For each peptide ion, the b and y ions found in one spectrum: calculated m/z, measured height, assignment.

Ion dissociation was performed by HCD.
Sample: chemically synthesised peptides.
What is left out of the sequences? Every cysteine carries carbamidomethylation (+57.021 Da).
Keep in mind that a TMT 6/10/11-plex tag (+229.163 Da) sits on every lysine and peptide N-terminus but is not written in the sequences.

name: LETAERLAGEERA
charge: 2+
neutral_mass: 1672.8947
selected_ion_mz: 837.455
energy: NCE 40
1428.7532 ... 1801 "b11+"
1299.7106 ... 1500 "b10+"
929.5254 ... 1200 "b6+"
901.4850 ... 900 "y8+"
792.9308 ... 3899 "b12++"
773.4243 ... 4199 "b5+"
745.3839 ... 2800 "y7+"
714.8802 ... 2500 "b11++"
650.3589 ... 1000 "b10++"
644.3817 ... 2700 "b4+"
632.2998 ... 1400 "y6+"
601.8098 ... 2500 "y11++"
573.3445 ... 3201 "b3+"
561.2627 ... 1500 "y5+"
472.2969 ... 5698 "b2+"
451.2462 ... 1100 "y8++"
375.1987 ... 10000 "y3+"
343.2543 ... 5898 "b1+"
246.1561 ... 5801 "y2+"

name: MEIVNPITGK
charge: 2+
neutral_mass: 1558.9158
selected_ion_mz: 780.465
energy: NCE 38
1199.7197 ... 300 "y9+"
1127.6332 ... 100 "b8+"
1070.6771 ... 300 "y8+"
1026.5856 ... 400 "b7+"
957.5930 ... 900 "y7+"
913.5015 ... 300 "b6+"
858.5247 ... 1899 "y6+"
816.4487 ... 3201 "b5+"
744.4817 ... 5200 "y5+"
702.4058 ... 3401 "b4+"
647.4290 ... 500 "y4+"
603.3373 ... 5298 "b3+"
534.3448 ... 4299 "y3+"
490.2533 ... 10000 "b2+"
433.2972 ... 3401 "y2+"
376.2757 ... 1700 "y1+"
372.7445 ... 100 "y5++"
361.2107 ... 3000 "b1+"

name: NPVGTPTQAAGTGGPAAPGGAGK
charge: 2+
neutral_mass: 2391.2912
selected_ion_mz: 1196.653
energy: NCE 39
1694.9023 ... 200 "y18+"
1677.8757 ... 100 "b17+"
1606.8386 ... 100 "b16+"
1438.7488 ... 200 "b14+"
1381.7273 ... 100 "b13+"
1368.7433 ... 300 "y15+"
1324.7058 ... 100 "b12+"
1297.7062 ... 500 "y14+"
1226.6691 ... 700 "y13+"
1223.6582 ... 100 "b11+"
1169.6476 ... 300 "y12+"
1166.6367 ... 300 "b10+"
1095.5996 ... 400 "b9+"
1068.6000 ... 800 "y11+"
1024.5625 ... 500 "b8+"
1011.5784 ... 600 "y10+"
954.5570 ... 1000 "y9+"
896.5039 ... 300 "b7+"
857.5042 ... 200 "y8+"
786.4671 ... 1700 "y7+"
715.4300 ... 10000 "y6+"
698.4034 ... 2800 "b5+"
618.3773 ... 500 "y5+"
597.3558 ... 1899 "b4+"
561.3558 ... 700 "y4+"
540.3343 ... 1700 "b3+"
504.3343 ... 600 "y3+"
441.2659 ... 1300 "b2+"
433.2972 ... 1600 "y2+"
376.2757 ... 800 "y1+"
344.2131 ... 5200 "b1+"

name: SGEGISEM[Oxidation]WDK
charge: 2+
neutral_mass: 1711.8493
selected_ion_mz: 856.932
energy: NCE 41
1337.5881 ... 100 "b10+"
1036.4818 ... 300 "b8+"
889.4465 ... 3799 "b7+"
760.4039 ... 4199 "b6+"
677.3820 ... 1801 "y3+"
673.3718 ... 2900 "b5+"
560.2878 ... 4099 "b4+"
503.2663 ... 3401 "b3+"
491.3027 ... 2100 "y2+"
376.2757 ... 10000 "y1+"
374.2237 ... 1200 "b2+"
317.2022 ... 1801 "b1+"